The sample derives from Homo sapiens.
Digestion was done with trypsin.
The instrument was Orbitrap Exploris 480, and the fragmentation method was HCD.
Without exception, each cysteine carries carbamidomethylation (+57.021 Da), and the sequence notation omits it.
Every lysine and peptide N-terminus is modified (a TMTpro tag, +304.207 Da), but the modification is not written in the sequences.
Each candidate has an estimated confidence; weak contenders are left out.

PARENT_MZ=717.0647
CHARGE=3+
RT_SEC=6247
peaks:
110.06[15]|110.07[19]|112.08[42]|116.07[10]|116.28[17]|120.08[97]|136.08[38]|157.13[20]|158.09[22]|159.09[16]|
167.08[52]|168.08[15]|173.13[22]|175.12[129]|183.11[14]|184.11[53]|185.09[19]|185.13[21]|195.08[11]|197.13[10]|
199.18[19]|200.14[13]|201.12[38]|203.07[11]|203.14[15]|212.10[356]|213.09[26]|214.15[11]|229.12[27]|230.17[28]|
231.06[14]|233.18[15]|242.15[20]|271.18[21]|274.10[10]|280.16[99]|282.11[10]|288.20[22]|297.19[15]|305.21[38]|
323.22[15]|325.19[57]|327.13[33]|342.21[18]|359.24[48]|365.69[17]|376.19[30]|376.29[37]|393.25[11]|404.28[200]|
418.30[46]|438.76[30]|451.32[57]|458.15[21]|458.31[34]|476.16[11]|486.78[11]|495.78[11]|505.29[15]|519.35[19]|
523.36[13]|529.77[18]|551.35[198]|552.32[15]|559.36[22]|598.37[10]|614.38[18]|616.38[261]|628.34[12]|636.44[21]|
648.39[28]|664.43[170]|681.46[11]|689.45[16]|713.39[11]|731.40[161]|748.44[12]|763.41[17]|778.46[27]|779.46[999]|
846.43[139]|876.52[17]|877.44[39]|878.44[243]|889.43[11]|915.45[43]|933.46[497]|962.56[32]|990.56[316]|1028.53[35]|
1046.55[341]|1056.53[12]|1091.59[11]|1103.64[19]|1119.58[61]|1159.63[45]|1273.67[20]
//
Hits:
1) VFLDPNILSDDGTVALR (prob. 0.99)
Modified residues: only the fixed ones; Molecular formula: C90[13C]7H158N22[15N]2O30; Monoisotopic mass: 2148.1751 Da; Precursor mass error: -1.3 ppm; Matched intensity: 79%; Measured neutral mass: 2148.172 Da; Order not fixed by the main ion series: none
Labelled peaks:
  120.08 imm(F)
  157.13 int. AL-CO
  158.09 y1-NH3+
  173.13 int. LS-CO
  175.12 y1+
  183.11 int. LS-H2O
  184.11 int. PN-CO
  185.09 int. DP-CO
  185.13 int. AL
  201.12 int. LS
  203.07 int. SD
  212.10 int. PN
  213.09 int. DP
  229.12 int. LD
  231.06 int. DD
  271.18 y2-NH3+
  274.10 int. DGT
  288.20 y2+
  305.21 whole tag
  325.19 int. PNI
  327.13 int. DPN
  342.21 y3-NH3+
  359.24 y3+
  376.19 int. FLD
  376.29 a1+
  404.28 b1+
  458.31 y4+
  523.36 a2+
  551.35 b2+
  559.36 y5+
  598.37 y6-H2O+
  616.38 y6+
  636.44 a3+
  664.43 b3+
  713.39 y7-H2O+
  731.40 y7+
  779.46 b4+
  846.43 y8+
  876.52 b5+
  915.45 y9-H2O+
  933.46 y9+
  962.56 a6+
  990.56 b6+
  1028.53 y10-H2O+
  1046.55 y10+
  1103.64 b7+
  1159.63 y11+
  1273.67 y12+